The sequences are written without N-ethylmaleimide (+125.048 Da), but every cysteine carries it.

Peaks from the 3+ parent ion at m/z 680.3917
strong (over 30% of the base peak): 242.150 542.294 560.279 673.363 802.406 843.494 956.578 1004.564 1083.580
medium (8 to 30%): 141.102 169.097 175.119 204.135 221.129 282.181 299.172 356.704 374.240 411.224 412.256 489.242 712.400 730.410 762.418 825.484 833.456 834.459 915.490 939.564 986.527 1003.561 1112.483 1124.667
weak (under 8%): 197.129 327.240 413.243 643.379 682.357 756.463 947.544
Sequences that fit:
1. KISSVQSIIPALELANAQ[+0.9840]R | 65%
2. KISSVQSIIPALELAN[+0.9840]AQR | 30%
Source protein: Heat shock protein 60A (Hsp60A, O02649)
Protein's organism: Drosophila melanogaster
Observed mass: 2038.153 Da
Explained peaks, assuming the first:
- y1, 175.119
- y4, 489.242
- y5, 560.279
- y6, 673.363
- y7, 802.406
- y8, 915.490
- y9, 986.527
- y10, 1083.580
- y10^2, 542.294
- b6, 643.379
- b7, 730.410
- b8, 843.494
- b9, 956.578
- b11, 1124.667
- b7-H2O, 712.400
- b7-H2O^2, 356.704
- b8-H2O, 825.484
- b8-H2O^2, 413.243
- internal-PA-CO, 141.102
- internal-PA, 169.097
- internal-IPA, 282.181
- internal-LAN, 299.172
- internal-PALE, 411.224

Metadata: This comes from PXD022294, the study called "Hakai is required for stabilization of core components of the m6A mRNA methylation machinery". Sampled organism(s): Drosophila melanogaster. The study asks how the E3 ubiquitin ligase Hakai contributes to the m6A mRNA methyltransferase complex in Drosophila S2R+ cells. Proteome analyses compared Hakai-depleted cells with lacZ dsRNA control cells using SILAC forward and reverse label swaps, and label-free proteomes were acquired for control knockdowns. Sample details: strain: S2R+; material: cells; silac mix: Hakai knockdown (heavy) vs lacZ control knockdown (light), forward. Digestion of the proteins employed trypsin. Spectra were acquired by HCD fragmentation; the instrument was Q Exactive Plus.